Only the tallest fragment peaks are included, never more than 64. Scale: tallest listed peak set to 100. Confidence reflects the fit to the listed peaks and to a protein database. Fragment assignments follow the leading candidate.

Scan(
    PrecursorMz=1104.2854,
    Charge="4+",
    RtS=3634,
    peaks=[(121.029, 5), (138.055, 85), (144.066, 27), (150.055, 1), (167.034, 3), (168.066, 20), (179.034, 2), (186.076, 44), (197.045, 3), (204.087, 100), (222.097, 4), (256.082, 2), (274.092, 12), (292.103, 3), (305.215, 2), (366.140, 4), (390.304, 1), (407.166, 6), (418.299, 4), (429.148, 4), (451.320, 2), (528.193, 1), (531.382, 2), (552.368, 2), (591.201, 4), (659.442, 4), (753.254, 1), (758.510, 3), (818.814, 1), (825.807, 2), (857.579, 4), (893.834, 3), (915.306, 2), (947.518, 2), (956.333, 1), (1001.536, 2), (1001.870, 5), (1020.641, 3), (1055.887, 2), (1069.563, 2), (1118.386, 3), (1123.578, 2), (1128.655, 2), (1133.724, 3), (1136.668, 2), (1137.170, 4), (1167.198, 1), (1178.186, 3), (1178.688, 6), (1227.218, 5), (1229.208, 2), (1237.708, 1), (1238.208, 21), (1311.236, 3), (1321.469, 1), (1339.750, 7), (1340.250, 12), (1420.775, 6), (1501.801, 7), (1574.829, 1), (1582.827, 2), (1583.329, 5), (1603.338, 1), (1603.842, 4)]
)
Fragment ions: -
Proposed peptide: no confident match
Neutral mass: 4413.112 Da

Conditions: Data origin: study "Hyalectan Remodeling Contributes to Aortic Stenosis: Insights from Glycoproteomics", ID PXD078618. The sample derives from Homo sapiens. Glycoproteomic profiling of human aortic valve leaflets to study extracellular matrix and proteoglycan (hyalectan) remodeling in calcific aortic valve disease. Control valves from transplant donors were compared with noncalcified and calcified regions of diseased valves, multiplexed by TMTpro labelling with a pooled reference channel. Sample details: material: aortic valve leaflet; extract: guanidine HCl extract, glycopeptide enriched (HILIC-Z); multiplexed groups: control valve, noncalcified and calcified regions of diseased valve, pooled reference. Peptides were produced with trypsin as the protease. Mass spectrometer Orbitrap Ascend, fragmentation HCD.